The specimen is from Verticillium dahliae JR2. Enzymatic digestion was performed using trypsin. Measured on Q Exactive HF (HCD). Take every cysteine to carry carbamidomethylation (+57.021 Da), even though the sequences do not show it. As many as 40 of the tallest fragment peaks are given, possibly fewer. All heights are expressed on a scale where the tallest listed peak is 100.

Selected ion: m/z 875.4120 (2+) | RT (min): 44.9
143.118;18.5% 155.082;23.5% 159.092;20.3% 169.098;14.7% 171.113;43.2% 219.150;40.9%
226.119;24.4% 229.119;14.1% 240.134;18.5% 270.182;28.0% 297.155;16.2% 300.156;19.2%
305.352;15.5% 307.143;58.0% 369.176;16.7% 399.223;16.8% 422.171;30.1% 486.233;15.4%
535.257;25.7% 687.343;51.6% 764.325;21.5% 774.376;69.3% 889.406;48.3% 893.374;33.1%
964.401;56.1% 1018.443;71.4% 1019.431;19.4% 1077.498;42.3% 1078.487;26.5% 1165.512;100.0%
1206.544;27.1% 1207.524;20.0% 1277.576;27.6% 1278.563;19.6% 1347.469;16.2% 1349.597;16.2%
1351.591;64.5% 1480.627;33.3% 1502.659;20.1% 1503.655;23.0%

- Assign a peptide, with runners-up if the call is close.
  VAVEWFEDSPESQAR (0.99)

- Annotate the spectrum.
  a2 at 143.118, immonium W at 159.092, b2 at 171.113, VE internal at 229.119, b3 at 270.182, AVE internal at 300.156, b4 at 399.223, AVEW internal at 486.233, y6 at 687.343, y7 at 774.376, y8 at 889.406, y9 at 1018.443, y10 at 1165.512, y11 at 1351.591, y12 at 1480.627

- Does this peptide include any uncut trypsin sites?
  No, none.

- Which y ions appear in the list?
  y6, y7, y8, y9, y10, y11 and y12.

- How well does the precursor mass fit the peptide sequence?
  The deviation from the calculated m/z of 875.4076 is +5.1 ppm.

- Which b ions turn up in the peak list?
  b2, b3 and b4.